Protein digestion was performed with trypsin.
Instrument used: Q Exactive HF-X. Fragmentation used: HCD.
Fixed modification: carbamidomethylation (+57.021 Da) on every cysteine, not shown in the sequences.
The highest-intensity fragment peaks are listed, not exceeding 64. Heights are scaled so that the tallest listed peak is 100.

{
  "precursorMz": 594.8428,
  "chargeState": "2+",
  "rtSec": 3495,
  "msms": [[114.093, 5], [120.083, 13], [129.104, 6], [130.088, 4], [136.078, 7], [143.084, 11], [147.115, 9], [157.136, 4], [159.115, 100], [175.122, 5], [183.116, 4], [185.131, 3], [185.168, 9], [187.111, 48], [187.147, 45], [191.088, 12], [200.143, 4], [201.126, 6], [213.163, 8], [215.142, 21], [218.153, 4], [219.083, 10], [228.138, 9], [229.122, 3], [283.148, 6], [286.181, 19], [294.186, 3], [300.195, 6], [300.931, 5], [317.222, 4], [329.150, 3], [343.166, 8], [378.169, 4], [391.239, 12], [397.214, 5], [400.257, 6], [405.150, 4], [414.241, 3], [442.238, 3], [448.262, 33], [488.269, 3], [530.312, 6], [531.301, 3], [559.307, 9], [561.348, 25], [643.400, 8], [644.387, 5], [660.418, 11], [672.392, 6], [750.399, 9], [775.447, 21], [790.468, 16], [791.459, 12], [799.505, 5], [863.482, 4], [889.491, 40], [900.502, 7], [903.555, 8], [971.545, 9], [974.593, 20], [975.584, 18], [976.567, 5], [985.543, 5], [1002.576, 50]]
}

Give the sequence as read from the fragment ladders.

The precursor ion (m/z 594.8428, charge 2+) has a neutral mass of 1187.671 Da.

Take water plus a proton (19.018) as the start and read the y series from the C-terminus:
y1 147.115: +128.097 = K
y2 294.186: +147.071 = F
y3 391.239: +97.053 = P
y4 448.262: +57.023 = G
y5 561.348: +113.086 = L/I
y6 660.418: +99.070 = V
y7 775.447: +115.029 = D
y8 889.491: +114.044 = N
y9 1002.576: +113.085 = L/I
Final y -> MH+: 186.10 = possibly S + V

b ions, from the N-terminus, starting at a proton (1.007):
b2 187.111: +186.104 = possibly S + V
b3 300.195: +113.084 = L/I
b4 414.241: +114.046 = N

Sequence with mass gaps: [186.104 Da]LNDVLGPFK. Mass does not tell L from I, so L stands for either.

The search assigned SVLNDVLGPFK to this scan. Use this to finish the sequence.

186.104 = SV (calculated 186.100)
Its calculated mass is 1187.655 Da, and the precursor gives 1187.671.

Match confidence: 0.99
Peaks accounted for:
- y1+, 147.115
- y2+, 294.186
- y3+, 391.239
- y4+, 448.262
- y5+, 561.348
- y6+, 660.418
- y7+, 775.447
- y8+, 889.491
- y9+, 1002.576
- b2+, 187.111
- b3+, 300.195
- b4+, 414.241
- y1-H2O+, 129.104
- y1-NH3+, 130.088
- y9-NH3+, 985.543
- b4-NH3+, 397.214
- a2+, 159.115
- int(VL-CO), 185.168
- int(LN-CO), 200.143
- int(VL), 213.163
- int(LN), 228.138
- int(NDV), 329.150
- int(LND), 343.166
- int(VLND), 442.238
- Imm-F, 120.083
Likely interfering peptide: TIALFINQIR/2 at m/z 594.87, with y1+ 175.122, b2+ 215.142, b3+ 286.181, y4+ 530.312, y5+ 643.400, y6+ 790.468, y7+ 903.555, y8+ 974.593